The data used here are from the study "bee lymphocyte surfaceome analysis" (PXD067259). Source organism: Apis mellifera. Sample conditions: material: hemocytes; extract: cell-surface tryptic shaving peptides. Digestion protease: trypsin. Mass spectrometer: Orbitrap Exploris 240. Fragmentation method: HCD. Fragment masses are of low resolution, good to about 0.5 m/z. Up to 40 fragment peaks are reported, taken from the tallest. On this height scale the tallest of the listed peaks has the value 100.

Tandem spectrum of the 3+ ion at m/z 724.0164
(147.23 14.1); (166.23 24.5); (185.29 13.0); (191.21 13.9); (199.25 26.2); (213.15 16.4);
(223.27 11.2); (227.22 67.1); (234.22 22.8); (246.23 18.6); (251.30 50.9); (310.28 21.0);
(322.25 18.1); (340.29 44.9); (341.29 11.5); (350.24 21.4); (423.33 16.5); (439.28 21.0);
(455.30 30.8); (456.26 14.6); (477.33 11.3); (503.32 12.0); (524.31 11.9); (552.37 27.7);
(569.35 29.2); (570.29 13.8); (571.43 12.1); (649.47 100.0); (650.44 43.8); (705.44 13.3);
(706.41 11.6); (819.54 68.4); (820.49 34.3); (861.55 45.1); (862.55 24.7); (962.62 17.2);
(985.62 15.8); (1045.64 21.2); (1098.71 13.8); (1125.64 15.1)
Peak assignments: 147.23 y1; 310.28 y2; 423.33 y3; 552.37 y4; 649.47 y5; 861.55 y7; 962.62 y8; 1125.64 y9; 251.30 b2; 477.33 b4; 705.44 b6; 819.54 b7; 1045.64 b9; 223.27 a2; 650.44 y5 13C; 820.49 b7 13C; 862.55 y7 13C
Candidate: IHPEIDNPEYTPDPELYK (firm, 99%)
Mods: none | Elemental formula: C99H144N22O33 | Mass error: +0.3 ppm | Intensity explained: 52% | Bond coverage: 12 of 17 | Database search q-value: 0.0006 | Neutral mass: 2169.027 Da | Cleavage: one end was not made by the enzyme | Residues whose order the peaks leave open: I1-H2, P3-E4, I5-D6, P8-E9, P12-D13